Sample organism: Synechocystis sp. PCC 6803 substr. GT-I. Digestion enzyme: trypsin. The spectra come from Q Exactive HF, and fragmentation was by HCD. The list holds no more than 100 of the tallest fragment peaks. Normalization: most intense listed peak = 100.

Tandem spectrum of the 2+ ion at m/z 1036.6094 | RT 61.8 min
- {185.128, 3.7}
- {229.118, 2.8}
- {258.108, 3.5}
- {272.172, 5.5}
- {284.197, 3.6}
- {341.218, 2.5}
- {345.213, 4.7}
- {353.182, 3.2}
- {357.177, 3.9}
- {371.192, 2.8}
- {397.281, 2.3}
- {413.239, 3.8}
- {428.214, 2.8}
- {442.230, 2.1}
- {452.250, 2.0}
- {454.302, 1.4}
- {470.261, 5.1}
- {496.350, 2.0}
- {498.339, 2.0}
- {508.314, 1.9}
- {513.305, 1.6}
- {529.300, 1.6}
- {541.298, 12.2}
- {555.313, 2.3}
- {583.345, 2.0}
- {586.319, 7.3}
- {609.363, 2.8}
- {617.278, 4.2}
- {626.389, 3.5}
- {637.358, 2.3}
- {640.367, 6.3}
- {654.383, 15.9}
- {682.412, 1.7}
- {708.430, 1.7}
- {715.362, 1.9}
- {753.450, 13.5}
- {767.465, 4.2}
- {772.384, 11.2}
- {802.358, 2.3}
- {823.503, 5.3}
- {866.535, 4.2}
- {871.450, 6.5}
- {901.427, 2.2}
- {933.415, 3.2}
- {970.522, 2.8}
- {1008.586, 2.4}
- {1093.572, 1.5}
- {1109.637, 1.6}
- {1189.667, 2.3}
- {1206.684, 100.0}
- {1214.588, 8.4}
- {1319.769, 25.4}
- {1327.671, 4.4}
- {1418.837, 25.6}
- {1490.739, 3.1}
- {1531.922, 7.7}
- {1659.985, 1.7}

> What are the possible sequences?
LAVEQIVIPTGQPVELLPR [almost certain]

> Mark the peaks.
185.128 b2, 229.118 int VE, 258.108 int EQ, 272.172 y2, 284.197 b3, 341.218 int QIV, 353.182 int EQI-H2O, 357.177 int VEQ, 371.192 int EQI, 413.239 b4, 428.214 int AVEQ, 454.302 int QIVI, 470.261 int VEQI, 498.339 y4, 513.305 a5, 541.298 b5, 626.389 a6, 637.358 b6-NH3, 654.383 b6, 753.450 b7, 823.503 y7, 866.535 b8, 1008.586 y9, 1109.637 y10, 1189.667 y11-NH3, 1206.684 y11, 1319.769 y12, 1418.837 y13, 1531.922 y14, 1659.985 y15

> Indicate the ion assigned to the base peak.
The peak at m/z 1206.684 belongs to y11, i.e. the last 11 residues (PTGQPVELLPR), charge 1+.